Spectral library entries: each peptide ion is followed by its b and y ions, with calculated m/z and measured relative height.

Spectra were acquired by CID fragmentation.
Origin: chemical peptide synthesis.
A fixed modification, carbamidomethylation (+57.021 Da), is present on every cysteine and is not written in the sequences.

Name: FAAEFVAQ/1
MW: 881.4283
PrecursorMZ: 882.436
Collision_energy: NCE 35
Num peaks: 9
290.150 1 b3
419.193 6 b4
464.250 5 y4
566.261 16 b5
593.293 3 y5
664.330 7 y6
665.329 97 b6
735.367 2 y7
736.366 100 b7

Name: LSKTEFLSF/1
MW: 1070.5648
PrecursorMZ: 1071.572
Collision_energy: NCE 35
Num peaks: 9
430.266 5 b4
559.309 14 b5
642.313 1 y5
706.377 42 b6
743.361 2 y6
819.461 100 b7
871.456 15 y7
906.493 69 b8
958.488 4 y8

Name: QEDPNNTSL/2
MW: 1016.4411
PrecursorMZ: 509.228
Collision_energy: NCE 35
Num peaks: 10
219.134 57 y2
258.108 5 b2
320.182 39 y3
373.135 11 b3
470.188 11 b4
584.231 7 b5
645.320 18 y6
698.274 70 b6
799.322 100 b7
886.354 64 b8

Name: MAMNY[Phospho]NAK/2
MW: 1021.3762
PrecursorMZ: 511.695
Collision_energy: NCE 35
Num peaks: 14
203.085 26 b2
218.150 1 y2
332.193 4 y3
334.125 11 b3
410.657 60 y6 2+
446.175 24 y7 2+
448.168 5 b4
575.223 15 y4
689.265 50 y5
691.198 3 b5
805.241 2 b6
820.306 100 y6
876.278 4 b7
891.343 34 y7

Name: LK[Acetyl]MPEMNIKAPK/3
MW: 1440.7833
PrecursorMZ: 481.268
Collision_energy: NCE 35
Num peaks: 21
244.166 3 y2
284.197 22 b2
315.203 3 y3
335.716 1 y6 2+
401.236 11 y7 2+
415.237 12 b3
443.298 7 y4
465.758 3 y8 2+
500.254 1 b8 2+
514.284 29 y9 2+
556.382 2 y5
579.804 100 y10 2+
599.820 8 b10 2+
641.333 7 b5
648.346 3 b11 2+
664.857 14 y11 2+
670.425 4 y6
772.373 1 b6
801.465 2 y7
886.416 2 b7
1027.560 1 y9

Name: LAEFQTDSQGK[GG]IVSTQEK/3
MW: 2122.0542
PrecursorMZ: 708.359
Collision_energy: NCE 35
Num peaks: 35
276.155 3 y2
314.171 12 b3
346.185 4 y6 2+
404.214 3 y3
461.239 10 b4
505.262 13 y4
523.796 9 y8 2+
552.306 21 y9 2+
589.298 13 b5
592.294 47 y5
616.336 8 y10 2+
659.852 19 y11 2+
660.315 31 b11 2+
690.346 100 b6
691.362 95 y6
717.365 10 y12 2+
766.391 15 b13 2+
767.889 30 y13 2+
804.446 31 y7
805.373 24 b7
809.907 5 b14 2+
831.918 24 y14 2+
860.431 5 b15 2+
892.405 3 b8
905.453 72 y15 2+
924.460 6 b16 2+
969.974 56 y16 2+
988.982 8 b17 2+
1005.492 26 y17 2+
1020.463 6 b9
1046.584 2 y8
1077.485 3 b10
1103.605 3 y9
1318.696 1 y11
1319.623 1 b11

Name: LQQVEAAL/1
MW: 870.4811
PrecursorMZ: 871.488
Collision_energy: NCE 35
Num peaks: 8
370.208 4 b3
469.277 7 b4
502.287 1 y5
598.320 10 b5
630.346 5 y6
669.357 35 b6
740.394 100 b7
758.404 4 y7

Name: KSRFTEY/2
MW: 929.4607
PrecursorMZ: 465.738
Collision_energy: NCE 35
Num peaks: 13
182.081 47 y1
311.124 11 y2
358.174 4 y5 2+
372.235 6 b3
375.201 100 b6 2+
401.690 4 y6 2+
412.171 9 y3
519.304 7 b4
559.240 5 y4
620.352 10 b5
715.341 8 y5
749.394 36 b6
802.373 63 y6

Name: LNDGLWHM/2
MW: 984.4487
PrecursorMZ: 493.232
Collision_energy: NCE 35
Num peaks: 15
150.058 3 y1
228.134 7 b2
287.117 4 y2
343.161 5 b3
379.668 2 y6 2+
400.183 2 b4
418.706 8 b7 2+
436.690 100 y7 2+
473.197 16 y3
513.267 2 b5
586.281 3 y4
643.302 7 y5
758.329 21 y6
836.405 7 b7
872.372 9 y7

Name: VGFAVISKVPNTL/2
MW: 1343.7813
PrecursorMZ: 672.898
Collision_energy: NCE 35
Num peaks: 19
233.150 1 y2
304.166 2 b3
347.193 4 y3
375.203 13 b4
444.245 65 y4
474.271 20 b5
543.314 24 y5
556.827 2 b11 2+
587.355 23 b6
594.853 2 y11 2+
607.351 17 b12 2+
758.441 39 y7
802.482 14 b8
871.525 49 y8
901.551 100 b9
970.593 12 y9
998.603 2 b10
1041.630 3 y10
1112.646 3 b11

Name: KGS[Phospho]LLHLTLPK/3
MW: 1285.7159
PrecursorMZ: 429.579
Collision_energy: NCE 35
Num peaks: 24
147.113 13 y1
186.124 5 b2
229.652 3 y4 2+
244.166 37 y2
286.194 5 y5 2+
353.122 3 b3
354.724 62 y6 2+
357.250 16 y3
358.678 59 b6 2+
411.266 18 y7 2+
415.220 18 b7 2+
458.297 59 y4
465.744 16 b8 2+
466.206 6 b4
467.808 28 y8 2+
522.286 38 b9 2+
551.307 8 y9 2+
571.381 100 y5
579.290 8 b5
579.818 32 y10 2+
708.440 8 y6
716.349 10 b6
930.481 1 b8
1043.565 2 b9

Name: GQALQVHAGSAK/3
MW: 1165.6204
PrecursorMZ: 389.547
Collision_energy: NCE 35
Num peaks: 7
186.087 11 b2
257.124 4 b3
335.188 3 y7 2+
370.208 2 b4
399.217 3 y8 2+
455.759 14 y9 2+
491.277 100 y10 2+

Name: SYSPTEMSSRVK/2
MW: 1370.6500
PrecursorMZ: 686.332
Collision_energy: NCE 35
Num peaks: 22
246.181 1 y2
251.103 8 b2
338.135 6 b3
402.282 13 y3
469.242 6 y8 2+
489.314 5 y4
517.769 95 y9 2+
561.285 100 y10 2+
563.745 2 b10 2+
576.346 19 y5
613.280 3 b11 2+
642.816 6 y11 2+
665.278 5 b6
707.387 24 y6
796.318 1 b7
836.429 13 y7
937.477 9 y8
970.382 16 b9
1034.530 36 y9
1121.562 14 y10
1126.483 5 b10
1225.552 8 b11